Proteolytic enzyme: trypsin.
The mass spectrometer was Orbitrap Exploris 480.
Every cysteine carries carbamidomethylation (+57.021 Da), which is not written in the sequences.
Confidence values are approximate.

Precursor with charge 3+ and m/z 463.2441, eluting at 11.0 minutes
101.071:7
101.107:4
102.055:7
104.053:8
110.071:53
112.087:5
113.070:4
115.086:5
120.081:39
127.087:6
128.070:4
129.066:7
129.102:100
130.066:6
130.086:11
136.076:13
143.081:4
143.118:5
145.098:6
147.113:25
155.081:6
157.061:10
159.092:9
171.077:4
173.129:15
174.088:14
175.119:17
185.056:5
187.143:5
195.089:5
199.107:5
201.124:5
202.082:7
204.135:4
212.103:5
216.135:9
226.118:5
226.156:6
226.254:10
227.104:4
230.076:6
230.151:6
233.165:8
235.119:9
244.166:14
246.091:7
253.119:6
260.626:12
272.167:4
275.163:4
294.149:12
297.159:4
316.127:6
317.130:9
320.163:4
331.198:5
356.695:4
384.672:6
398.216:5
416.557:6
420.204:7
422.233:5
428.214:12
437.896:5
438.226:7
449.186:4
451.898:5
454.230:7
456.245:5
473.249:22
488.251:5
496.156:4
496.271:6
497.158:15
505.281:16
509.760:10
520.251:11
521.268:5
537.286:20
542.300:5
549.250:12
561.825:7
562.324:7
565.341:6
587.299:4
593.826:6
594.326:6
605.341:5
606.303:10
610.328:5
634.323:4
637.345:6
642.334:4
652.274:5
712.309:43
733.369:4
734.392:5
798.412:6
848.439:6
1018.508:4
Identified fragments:
y1	147.113
y2	294.149
y3++	212.103
y4	520.251
y4++	260.626
y8++	537.286
y9++	593.826
y10++	637.345
b2	202.082
y1-H2O	129.102
y1-NH3	130.086
y2-CH4SO	230.151
y4-CH4SO	456.245
y8-CH4SO++	505.281
y9-CH4SO++	561.825
y10-CH4SO++	605.341
b2-NH3	185.056
b3-H2O	297.159
a2	174.088
immonium K	101.107
immonium E	102.055
immonium M	104.053
immonium H	110.071
immonium R-NH3	112.087
immonium F	120.081
y9-CH4SO++ M+1	562.324
y9++ M+1	594.326
Call: NSLFIRHPEM[Oxidation]K
How sure: very strong
Also possible: none
Mods: oxidation on M10
Precursor mass error: +1.9 ppm
Matched intensity: 43%
Order not fixed by the main ion series: F4-H7